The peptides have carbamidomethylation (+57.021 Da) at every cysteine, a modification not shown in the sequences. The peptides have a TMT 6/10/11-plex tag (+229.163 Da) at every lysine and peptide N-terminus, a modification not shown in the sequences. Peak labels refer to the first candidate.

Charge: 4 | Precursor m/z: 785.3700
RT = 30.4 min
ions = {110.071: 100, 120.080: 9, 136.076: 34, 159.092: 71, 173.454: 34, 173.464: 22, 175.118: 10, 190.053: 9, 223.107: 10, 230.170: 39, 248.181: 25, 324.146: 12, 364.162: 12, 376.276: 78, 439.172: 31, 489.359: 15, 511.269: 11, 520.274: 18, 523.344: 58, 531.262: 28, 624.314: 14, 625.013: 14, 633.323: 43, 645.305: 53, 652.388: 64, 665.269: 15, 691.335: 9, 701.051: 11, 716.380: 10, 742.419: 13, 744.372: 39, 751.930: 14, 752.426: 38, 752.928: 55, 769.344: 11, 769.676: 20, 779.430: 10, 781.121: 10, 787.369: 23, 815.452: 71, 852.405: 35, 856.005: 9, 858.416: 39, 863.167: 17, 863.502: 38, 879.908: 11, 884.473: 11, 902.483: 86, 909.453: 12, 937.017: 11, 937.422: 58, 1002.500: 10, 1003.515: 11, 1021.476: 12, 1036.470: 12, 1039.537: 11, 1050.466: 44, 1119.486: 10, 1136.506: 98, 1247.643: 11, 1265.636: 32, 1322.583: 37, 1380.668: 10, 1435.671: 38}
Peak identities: 376.276 -> y1; 523.344 -> y2; 652.388 -> y3; 815.452 -> y4; 902.483 -> y5; 1039.537 -> y6; 520.274 -> y6(2+); 1265.636 -> y8; 633.323 -> y8(2+); 1380.668 -> y9; 852.405 -> y11(2+); 531.262 -> b3; 645.305 -> b4; 744.372 -> b5; 858.416 -> b6; 1021.476 -> b7; 1136.506 -> b8; 1322.583 -> b9; 1435.671 -> b10; 879.908 -> b12(2+); 937.422 -> b13(2+); 1050.466 -> b15(2+); 884.473 -> y5-H2O; 511.269 -> y6-H2O(2+); 624.314 -> y8-H2O(2+); 1119.486 -> b8-NH3; 716.380 -> a5; 781.121 -> precursor-NH3(4+); 324.146 -> internal-HW; 364.162 -> internal-PEH; 439.172 -> internal-HWD; 110.071 -> H immonium; 120.080 -> F immonium; 136.076 -> Y immonium; 159.092 -> W immonium; 230.170 -> whole tag
Peptide call: EGDNVNYDWIHWDPEHSYEFK (confident)
Precursor mass error: -1.7 ppm
Matched intensity: 73%
Protein's organism: Homo sapiens
Order not shown by the fragments: E1-D3, H11-W12, P14-E15

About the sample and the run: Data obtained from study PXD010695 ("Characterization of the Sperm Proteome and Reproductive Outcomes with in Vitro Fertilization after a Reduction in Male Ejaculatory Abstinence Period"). organism=Homo sapiens. Sample conditions: material: sperm from semen; clinical group: normal. The proteins had been digested by trypsin. The measurements used Orbitrap Fusion as the mass spectrometer and HCD for fragmentation.